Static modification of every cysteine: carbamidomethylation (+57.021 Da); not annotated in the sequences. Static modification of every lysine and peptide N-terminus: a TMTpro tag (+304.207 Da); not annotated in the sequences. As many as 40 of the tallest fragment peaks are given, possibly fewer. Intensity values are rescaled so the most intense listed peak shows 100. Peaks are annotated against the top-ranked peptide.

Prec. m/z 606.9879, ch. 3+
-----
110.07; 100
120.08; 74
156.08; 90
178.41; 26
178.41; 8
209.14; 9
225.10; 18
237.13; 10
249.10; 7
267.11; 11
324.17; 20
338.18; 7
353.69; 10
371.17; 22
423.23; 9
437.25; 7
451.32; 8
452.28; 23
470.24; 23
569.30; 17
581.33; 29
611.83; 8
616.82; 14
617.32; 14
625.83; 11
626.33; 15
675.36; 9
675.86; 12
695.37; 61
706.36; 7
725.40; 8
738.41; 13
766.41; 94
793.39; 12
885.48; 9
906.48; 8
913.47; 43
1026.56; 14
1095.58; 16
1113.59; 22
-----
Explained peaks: 110.07 [imm(H)] | 120.08 [imm(F)] | 156.08 [y1] | 209.14 [internal HV-CO] | 225.10 [internal SH] | 237.13 [internal HV] | 267.11 [y2-NH3] | 324.17 [internal SHV] | 338.18 [internal LSH] | 353.69 [y6++] | 371.17 [y3] | 423.23 [internal SHVV] | 437.25 [internal LSHV] | 452.28 [b1] | 470.24 [y4] | 569.30 [y5] | 581.33 [b2] | 616.82 [b8-H2O++] | 617.32 [b8-H2O++ isotope] | 625.83 [b8++] | 626.33 [b8++ isotope] | 675.36 [b9++] | 675.86 [b9++ isotope] | 695.37 [b3] | 706.36 [y6] | 738.41 [a4] | 766.41 [b4] | 793.39 [y7] | 885.48 [a5] | 906.48 [y8] | 913.47 [b5] | 1026.56 [b6] | 1095.58 [b7-H2O] | 1113.59 [b7]
Interpretation: FENAFLSHVVSQH (confident, 99%)
Modified residues: only the fixed ones | Precursor mass error: +1.8 ppm | Matched intensity: 93% | Backbone bonds with an ion: 11 of 12 | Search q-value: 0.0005 | Species: Homo sapiens | Measured neutral mass: 1817.942 Da

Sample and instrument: Taxonomy: Homo sapiens. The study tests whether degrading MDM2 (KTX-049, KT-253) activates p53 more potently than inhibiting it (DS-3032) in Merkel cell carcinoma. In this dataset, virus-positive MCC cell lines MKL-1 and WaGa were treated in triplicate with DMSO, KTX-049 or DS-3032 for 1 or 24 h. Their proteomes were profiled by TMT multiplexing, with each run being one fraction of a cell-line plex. Cleavage enzyme: trypsin. Mass spectrometer Orbitrap Fusion Lumos, fragmentation HCD.